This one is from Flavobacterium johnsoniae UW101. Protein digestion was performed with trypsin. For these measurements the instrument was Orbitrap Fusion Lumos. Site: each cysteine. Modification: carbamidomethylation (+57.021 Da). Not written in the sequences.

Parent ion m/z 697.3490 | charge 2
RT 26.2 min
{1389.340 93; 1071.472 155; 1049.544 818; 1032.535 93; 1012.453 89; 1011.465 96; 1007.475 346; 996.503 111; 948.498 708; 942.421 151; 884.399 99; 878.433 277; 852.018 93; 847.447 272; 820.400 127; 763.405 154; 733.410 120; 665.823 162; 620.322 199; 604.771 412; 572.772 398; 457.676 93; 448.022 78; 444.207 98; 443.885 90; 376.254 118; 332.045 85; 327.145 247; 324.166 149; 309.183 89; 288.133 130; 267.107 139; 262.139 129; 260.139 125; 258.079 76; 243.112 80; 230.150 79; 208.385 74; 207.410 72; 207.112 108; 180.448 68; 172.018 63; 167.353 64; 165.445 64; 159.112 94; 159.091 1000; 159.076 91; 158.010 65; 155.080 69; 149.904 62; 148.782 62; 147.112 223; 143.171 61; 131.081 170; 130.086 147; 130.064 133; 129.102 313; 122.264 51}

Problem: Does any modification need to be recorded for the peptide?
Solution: No, there is none to report.

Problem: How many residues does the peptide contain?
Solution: 12 amino acid residues.

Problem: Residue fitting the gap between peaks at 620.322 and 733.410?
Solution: It works out to 113.088, which fits leucine or isoleucine (L/I) (residue mass 113.084).

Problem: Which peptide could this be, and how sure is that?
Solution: GTWTTNLDETKK - 0.99

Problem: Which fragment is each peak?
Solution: 159.09 [imm W], 1049.54 [y9], 948.50 [y8], 129.10 [y1-H2O], 847.45 [y7], 327.15 [b3-H2O], 147.11 [y1], 620.32 [y5], 131.08 [a2], 130.09 [y1-NH3], 288.13 [internal TW], 260.14 [internal TW-CO], 733.41 [y6], 376.25 [y3], 444.21 [internal TNLD], 159.08 [b2], 230.15 [internal TK]

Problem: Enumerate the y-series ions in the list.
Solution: y1, y3, y5, y6, y7, y8 and y9.

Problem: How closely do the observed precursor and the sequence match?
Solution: The computed m/z is 697.3515; the error is therefore -3.6 ppm.

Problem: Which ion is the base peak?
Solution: The peak at m/z 159.091 is the ion imm W, which here means the immonium ion of tryptophan.